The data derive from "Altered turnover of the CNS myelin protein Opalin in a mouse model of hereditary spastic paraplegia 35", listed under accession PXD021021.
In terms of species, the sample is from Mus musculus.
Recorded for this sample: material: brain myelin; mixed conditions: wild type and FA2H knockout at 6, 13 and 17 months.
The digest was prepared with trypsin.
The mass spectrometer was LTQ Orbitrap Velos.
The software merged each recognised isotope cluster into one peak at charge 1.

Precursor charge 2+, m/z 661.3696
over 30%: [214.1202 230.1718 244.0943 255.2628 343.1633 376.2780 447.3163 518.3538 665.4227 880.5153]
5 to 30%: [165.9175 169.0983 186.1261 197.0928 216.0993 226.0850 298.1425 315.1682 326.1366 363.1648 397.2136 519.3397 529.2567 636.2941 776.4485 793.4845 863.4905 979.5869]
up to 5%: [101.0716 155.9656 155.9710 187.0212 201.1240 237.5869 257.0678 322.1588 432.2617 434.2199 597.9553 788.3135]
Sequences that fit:
- VNEVSQFAAK(tmt), 99%
Elemental formula: C56[13C]4H97N14[15N]O18 | Monoisotopic mass: 1320.7241 Da | Precursor mass error: +0.4 ppm | Intensity explained: 84% | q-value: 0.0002 | Protein: Spectrin alpha chain, non-erythrocytic 1 (Sptan1, P16546) | Protein's organism: Mus musculus
Fragment annotation: 343.1633 is b3; 880.5153 is y6; 214.1202 is b2; 665.4227 is y4; 518.3538 is y3; 447.3163 is y2; 376.2780 is y1; 244.0943 is internal NE; 230.1718 is intact tag; 216.0993 is internal SQ; 326.1366 is b3-NH3; 793.4845 is y5; 197.0928 is b2-NH3; 315.1682 is a3; 776.4485 is y5-NH3; 979.5869 is y7; 226.0850 is internal NE-H2O; 186.1261 is a2; 863.4905 is y6-NH3; 101.0716 is imm. Q